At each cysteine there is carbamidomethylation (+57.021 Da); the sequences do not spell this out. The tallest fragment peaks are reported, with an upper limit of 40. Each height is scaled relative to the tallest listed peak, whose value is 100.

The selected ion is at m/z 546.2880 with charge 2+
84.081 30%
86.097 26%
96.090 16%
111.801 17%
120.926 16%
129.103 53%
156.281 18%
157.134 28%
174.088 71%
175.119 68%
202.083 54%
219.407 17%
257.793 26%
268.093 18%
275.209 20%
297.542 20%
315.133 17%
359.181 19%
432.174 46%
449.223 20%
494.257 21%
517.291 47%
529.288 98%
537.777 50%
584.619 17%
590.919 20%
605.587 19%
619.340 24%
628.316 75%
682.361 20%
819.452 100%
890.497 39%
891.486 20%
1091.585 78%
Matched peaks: y2 +KK (275.209) | y5 +SEQ (619.340) | y7 +SL (819.452) | y8 +A (890.497) | b2 +NS (202.083) | y1-H2O (129.103) | a2 (174.088) | p-NH3++ (537.777) | immonium K-NH3 (84.081) | immonium L/I (86.097)
Candidate peptides:
1) NSASLSEQKK (90%)
Modified residues: none; Elemental formula: C44H78N14O18; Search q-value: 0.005; Source protein: Winged helix-turn-helix transcriptional regulator (HWQ14_17200, A0A7H8UHC0); Location: 197-206; Protein's organism: Enterobacter cloacae; Order not fixed by the main ion series: N1-S2, S4-L5, S6-Q8

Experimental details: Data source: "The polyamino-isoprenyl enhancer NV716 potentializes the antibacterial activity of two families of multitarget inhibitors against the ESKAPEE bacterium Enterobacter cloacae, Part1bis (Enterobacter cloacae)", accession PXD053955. Sample origin: Enterobacter cloacae. Enzyme: trypsin. The instrument was Q Exactive Plus. The peak lists were processed by MaxQuant, which moves fragments of known charge to their 1+ m/z.